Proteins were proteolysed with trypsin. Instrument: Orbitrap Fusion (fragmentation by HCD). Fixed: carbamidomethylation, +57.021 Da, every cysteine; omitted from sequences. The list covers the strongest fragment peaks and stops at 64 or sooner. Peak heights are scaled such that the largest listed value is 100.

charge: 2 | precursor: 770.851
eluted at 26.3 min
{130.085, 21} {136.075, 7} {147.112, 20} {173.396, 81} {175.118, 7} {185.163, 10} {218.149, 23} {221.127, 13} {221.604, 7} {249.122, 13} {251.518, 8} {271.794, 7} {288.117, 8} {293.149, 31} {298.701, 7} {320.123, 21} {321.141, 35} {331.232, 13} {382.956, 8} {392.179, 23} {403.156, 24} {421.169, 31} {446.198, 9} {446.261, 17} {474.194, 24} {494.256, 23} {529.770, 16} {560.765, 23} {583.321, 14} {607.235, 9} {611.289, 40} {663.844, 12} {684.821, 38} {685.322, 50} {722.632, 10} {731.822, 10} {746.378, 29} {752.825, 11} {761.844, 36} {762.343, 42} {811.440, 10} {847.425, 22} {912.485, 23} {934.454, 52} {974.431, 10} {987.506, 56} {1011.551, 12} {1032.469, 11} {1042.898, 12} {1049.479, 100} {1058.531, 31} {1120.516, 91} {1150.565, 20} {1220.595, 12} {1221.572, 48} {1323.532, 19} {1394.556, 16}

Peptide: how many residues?
Length: 14 residues.

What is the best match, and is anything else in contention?
GDFTADSTYHDLAK
Est. probability: 99%
Could also be: none close

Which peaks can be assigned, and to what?
147.112 -> y1 | 218.149 -> y2 | 331.232 -> y3 | 446.261 -> y4 | 583.321 -> y5 | 746.378 -> y6 | 847.425 -> y7 | 934.454 -> y8 | 1049.479 -> y9 | 1120.516 -> y10 | 560.765 -> y10^2+ | 1221.572 -> y11 | 611.289 -> y11^2+ | 684.821 -> y12^2+ | 320.123 -> b3 | 421.169 -> b4 | 607.235 -> b6 | 1323.532 -> b12 | 1394.556 -> b13 | 130.085 -> y1-NH3 | 1032.469 -> y9-NH3 | 403.156 -> b4-H2O | 474.194 -> b5-H2O | 761.844 -> precursor-H2O^2+ | 762.343 -> precursor-NH3^2+ | 221.127 -> internal FT-CO | 249.122 -> internal FT | 288.117 -> internal TAD | 136.075 -> imm(Y) | 685.322 -> y12^2+ M+1

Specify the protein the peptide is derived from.
Glucose-6-phosphate 1-dehydrogenase (zwf2, A0A0D8FTF9), residues 95 to 108.

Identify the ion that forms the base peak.
m/z: 1049.479 | Ion: y9 | Description: the last 9 residues (DSTYHDLAK), charge 1+